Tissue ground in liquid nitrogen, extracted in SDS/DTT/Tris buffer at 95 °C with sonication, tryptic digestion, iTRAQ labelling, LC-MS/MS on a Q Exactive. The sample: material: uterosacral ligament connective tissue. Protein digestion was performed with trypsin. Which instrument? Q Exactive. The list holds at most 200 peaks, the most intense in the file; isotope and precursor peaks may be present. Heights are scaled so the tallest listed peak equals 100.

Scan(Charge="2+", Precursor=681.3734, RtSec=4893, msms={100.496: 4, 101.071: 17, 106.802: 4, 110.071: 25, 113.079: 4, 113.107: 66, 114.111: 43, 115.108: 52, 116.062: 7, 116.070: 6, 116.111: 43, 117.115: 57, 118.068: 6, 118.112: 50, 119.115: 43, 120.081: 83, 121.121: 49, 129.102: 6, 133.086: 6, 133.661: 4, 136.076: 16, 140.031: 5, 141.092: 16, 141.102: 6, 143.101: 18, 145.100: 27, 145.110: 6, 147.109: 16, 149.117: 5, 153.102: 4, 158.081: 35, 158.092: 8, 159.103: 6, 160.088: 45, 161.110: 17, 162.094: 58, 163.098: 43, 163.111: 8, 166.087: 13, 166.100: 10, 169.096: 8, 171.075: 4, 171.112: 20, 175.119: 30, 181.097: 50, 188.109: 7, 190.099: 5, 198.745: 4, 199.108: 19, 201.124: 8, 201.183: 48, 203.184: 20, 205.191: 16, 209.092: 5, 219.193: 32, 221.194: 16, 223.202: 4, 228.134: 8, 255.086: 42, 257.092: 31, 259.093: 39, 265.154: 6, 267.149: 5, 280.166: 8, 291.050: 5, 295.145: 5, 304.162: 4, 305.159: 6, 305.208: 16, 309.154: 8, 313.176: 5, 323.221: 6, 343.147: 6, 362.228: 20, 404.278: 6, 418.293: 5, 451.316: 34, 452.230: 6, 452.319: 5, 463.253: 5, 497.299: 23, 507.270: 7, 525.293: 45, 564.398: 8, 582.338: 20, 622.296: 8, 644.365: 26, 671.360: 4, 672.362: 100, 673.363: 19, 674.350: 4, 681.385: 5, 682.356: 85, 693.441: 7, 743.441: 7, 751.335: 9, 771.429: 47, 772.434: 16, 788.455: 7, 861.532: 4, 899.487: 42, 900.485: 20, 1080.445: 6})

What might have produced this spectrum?
[iTRAQ8plex]-GYFVQPTVF
Confidence in the match: 0.99

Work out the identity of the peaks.
101.07  imm Q
113.11  reporter
114.11  reporter
115.11  reporter
116.11  reporter
117.12  reporter
118.11  reporter
119.12  reporter
121.12  reporter
136.08  imm Y
166.09  y1
265.15  y2
362.23  b1
463.25  y4
497.30  a2
525.29  b2
644.37  a3
672.36  b3
673.36  b3 13C
771.43  b4
772.43  b4 13C
899.49  b5
900.49  b5 13C